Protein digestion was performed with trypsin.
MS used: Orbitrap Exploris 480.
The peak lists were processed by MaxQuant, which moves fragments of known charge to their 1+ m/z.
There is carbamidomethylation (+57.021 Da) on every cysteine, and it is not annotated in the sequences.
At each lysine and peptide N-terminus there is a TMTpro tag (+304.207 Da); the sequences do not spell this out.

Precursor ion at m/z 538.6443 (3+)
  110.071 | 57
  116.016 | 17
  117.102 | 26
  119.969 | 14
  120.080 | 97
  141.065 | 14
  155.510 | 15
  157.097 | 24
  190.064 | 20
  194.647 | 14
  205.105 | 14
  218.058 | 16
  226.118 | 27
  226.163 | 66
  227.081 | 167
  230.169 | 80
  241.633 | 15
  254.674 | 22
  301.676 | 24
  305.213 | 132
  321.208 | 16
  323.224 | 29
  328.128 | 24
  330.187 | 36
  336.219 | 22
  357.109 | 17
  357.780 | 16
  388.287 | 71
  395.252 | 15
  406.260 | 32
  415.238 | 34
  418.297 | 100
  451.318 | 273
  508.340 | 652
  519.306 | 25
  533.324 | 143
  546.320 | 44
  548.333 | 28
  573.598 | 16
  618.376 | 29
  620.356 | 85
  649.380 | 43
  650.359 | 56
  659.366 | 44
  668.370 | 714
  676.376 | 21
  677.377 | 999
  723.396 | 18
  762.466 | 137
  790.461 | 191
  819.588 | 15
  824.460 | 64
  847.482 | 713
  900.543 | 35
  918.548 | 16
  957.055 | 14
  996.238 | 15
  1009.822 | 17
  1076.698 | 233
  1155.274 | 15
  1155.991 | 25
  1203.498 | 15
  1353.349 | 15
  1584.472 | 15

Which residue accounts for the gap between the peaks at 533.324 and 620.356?
The step is 87.032; serine (S) has residue mass 87.032 and matches it.

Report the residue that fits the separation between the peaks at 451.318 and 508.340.
Gap 57.022: glycine (G), residue mass 57.021.

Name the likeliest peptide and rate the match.
1) LDSGIGVCGK 99%

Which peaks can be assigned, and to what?
y1 451.318, y1++ 226.163, y2 508.340, y2++ 254.674, y3 668.370, y5 824.460, b1 418.297, b2 533.324, b3 620.356, b4 677.377, b5 790.461, b6 847.482, y3-H2O 650.359, b4-H2O 659.366, a4 649.380, a5 762.466, int GV 157.097, int CG-CO 190.064, int CG 218.058, cleaved tag 305.213

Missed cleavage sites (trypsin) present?
None present.